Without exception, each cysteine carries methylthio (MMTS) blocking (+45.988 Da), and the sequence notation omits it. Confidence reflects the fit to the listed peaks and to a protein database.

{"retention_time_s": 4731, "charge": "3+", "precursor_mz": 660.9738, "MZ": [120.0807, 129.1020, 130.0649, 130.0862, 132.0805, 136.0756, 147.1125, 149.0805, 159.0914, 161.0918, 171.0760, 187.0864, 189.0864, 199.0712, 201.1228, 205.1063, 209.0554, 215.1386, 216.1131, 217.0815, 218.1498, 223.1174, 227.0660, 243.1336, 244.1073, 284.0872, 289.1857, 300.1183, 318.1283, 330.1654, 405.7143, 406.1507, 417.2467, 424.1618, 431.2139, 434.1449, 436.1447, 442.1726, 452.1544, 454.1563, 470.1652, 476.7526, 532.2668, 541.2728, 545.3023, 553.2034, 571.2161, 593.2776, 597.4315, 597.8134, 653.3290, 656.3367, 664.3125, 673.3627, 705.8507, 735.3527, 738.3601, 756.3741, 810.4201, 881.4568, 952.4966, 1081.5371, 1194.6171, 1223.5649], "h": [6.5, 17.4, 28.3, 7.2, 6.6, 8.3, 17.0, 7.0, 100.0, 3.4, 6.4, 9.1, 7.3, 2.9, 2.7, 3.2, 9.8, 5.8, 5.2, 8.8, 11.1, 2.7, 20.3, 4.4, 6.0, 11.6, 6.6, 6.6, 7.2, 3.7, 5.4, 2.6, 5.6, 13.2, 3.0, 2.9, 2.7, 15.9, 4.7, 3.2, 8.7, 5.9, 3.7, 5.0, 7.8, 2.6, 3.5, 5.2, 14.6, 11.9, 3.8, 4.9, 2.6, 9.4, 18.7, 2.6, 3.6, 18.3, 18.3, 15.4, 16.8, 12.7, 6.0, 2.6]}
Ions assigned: 147.1125 -> y1; 218.1498 -> y2; 289.1857 -> y3; 417.2467 -> y5; 545.3023 -> y6; 673.3627 -> y7; 810.4201 -> y8; 405.7143 -> y8++; 881.4568 -> y9; 952.4966 -> y10; 476.7526 -> y10++; 1081.5371 -> y11; 541.2728 -> y11++; 1194.6171 -> y12; 597.8134 -> y12++; 705.8507 -> y14++; 756.3741 -> y15++; 227.0660 -> b2; 284.0872 -> b3; 470.1652 -> b4; 571.2161 -> b5; 129.1020 -> y1-H2O; 130.0862 -> y1-NH3; 201.1228 -> y2-NH3; 656.3367 -> y7-NH3; 532.2668 -> y11-H2O++; 653.3290 -> y13-H2O++; 209.0554 -> b2-H2O; 452.1544 -> b4-H2O; 553.2034 -> b5-H2O; 199.0712 -> a2; 442.1726 -> a4; 161.0918 -> int TS-CO; 171.0760 -> int TS-H2O; 189.0864 -> int TS; 215.1386 -> int EL-CO; 216.1131 -> int GW-CO; 217.0815 -> int SE; 243.1336 -> int EL; 244.1073 -> int GW; 300.1183 -> int TSE-H2O; 318.1283 -> int TSE; 330.1654 -> int SEL; 431.2139 -> int TSEL; 159.0914 -> immonium W
ID: EN[-17.0265]GWTSELEAAHQQGAAAK (75%)

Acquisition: The sample analysed here came from Marchantia polymorpha. Peptides were produced with trypsin as the protease. Instrument: Orbitrap Exploris 480, HCD.